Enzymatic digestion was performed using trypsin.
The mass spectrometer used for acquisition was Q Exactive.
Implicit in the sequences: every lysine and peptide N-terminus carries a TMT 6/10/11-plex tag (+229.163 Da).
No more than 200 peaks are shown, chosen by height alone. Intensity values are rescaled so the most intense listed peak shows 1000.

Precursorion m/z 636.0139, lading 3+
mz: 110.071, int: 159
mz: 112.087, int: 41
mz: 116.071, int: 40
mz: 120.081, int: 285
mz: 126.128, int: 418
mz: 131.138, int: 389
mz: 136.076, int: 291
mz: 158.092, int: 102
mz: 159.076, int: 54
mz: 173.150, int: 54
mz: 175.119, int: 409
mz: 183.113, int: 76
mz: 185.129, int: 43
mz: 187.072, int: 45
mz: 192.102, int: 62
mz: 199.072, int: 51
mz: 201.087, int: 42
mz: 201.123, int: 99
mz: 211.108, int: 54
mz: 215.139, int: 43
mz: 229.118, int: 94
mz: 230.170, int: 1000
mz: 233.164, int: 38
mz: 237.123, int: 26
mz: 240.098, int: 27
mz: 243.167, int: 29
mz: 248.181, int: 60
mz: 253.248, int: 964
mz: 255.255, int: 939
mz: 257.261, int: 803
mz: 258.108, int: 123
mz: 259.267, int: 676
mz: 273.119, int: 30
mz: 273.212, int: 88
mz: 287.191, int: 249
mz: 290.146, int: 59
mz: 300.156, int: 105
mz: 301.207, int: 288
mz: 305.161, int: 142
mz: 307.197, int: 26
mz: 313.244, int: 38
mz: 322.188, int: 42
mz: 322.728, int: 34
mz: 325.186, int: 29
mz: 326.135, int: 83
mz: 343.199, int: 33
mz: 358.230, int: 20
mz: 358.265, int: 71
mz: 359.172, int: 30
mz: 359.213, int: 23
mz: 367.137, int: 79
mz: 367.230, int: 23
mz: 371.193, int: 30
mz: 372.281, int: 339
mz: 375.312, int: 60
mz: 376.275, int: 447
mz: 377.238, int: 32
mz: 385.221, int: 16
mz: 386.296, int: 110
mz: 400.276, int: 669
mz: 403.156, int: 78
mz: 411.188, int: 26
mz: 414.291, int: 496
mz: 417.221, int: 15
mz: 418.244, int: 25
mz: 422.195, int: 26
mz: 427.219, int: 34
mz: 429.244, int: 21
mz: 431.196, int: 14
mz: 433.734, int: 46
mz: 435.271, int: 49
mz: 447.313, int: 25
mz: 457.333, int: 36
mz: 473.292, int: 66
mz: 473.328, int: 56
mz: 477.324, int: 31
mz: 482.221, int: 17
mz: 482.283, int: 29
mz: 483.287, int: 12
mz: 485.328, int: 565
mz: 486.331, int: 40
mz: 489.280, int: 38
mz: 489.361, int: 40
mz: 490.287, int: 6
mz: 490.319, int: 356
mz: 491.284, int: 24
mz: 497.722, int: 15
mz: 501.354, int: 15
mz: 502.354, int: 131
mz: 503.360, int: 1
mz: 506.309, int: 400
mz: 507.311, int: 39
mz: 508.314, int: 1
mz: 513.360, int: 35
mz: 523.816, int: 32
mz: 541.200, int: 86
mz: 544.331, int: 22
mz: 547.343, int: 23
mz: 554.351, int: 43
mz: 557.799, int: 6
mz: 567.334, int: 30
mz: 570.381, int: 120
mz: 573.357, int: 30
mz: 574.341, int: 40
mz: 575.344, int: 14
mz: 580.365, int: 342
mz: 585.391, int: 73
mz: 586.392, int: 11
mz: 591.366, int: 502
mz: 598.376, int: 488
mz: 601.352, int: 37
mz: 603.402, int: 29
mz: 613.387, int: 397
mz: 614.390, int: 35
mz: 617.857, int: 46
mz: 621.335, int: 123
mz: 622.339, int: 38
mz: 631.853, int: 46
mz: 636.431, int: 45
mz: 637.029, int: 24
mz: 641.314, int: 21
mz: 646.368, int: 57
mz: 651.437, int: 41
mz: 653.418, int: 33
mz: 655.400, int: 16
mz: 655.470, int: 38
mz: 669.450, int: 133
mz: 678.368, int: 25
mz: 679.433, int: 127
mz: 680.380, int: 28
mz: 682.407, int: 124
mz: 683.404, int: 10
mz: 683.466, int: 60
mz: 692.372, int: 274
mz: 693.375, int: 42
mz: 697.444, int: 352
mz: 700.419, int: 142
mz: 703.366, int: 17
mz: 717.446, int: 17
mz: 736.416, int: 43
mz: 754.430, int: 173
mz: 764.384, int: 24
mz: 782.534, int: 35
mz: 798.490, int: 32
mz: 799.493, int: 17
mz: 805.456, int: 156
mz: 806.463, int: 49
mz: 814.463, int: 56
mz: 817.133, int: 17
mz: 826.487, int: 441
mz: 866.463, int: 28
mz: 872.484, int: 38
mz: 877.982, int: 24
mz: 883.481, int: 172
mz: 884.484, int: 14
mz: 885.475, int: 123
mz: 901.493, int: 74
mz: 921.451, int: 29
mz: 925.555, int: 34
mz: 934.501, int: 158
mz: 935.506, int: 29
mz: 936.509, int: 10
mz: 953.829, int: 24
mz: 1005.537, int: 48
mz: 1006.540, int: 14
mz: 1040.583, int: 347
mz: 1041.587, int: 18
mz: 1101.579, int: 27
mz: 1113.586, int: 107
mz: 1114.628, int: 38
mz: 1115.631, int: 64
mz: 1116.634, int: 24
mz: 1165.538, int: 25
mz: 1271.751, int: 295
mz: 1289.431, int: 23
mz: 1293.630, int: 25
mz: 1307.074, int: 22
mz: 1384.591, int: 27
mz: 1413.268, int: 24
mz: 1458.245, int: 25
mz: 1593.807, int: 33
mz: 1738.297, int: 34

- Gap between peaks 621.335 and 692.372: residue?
  Here the gap is 71.037, a match for alanine (A) with its residue mass of 71.037.

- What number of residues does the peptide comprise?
  16 residues long.

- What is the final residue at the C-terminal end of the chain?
  R (arginine).

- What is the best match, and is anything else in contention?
  AIAQSNSAEIADALFR
Match probability: 99%

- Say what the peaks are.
  imm. R-NH3 112.087; imm. F 120.081; reporter 126.128; reporter 131.138; y1-NH3+ 158.092; y1+ 175.119; intact tag 230.170; int ADA 258.108; int NSA 273.119; a1+ 273.212; int IAD 300.156; b1+ 301.207; y2-NH3+ 305.161; y2+ 322.188; int IADA 371.193; a2+ 386.296; b2+ 414.291; y3-NH3+ 418.244; y3+ 435.271; a3+ 457.333; b3+ 485.328; b3+ 13C 486.331; y4-NH3+ 489.280; y4-NH3+ 13C 490.287; y4+ 506.309; y4+ 13C 507.311; y4+ 13C2 508.314; a4+ 585.391; a4+ 13C 586.392; b4+ 613.387; b4+ 13C 614.390; y5+ 621.335; y5+ 13C 622.339; b5-H2O+ 682.407; b5-H2O+ 13C 683.404; y6+ 692.372; y6+ 13C 693.375; b5+ 700.419; y7+ 805.456; y7+ 13C 806.463; b6+ 814.463; b7-H2O+ 883.481; b7-H2O+ 13C 884.484; b7+ 901.493; y8+ 934.501; y8+ 13C 935.506; y8+ 13C2 936.509; y9+ 1005.537; y9+ 13C 1006.540; b9+ 1101.579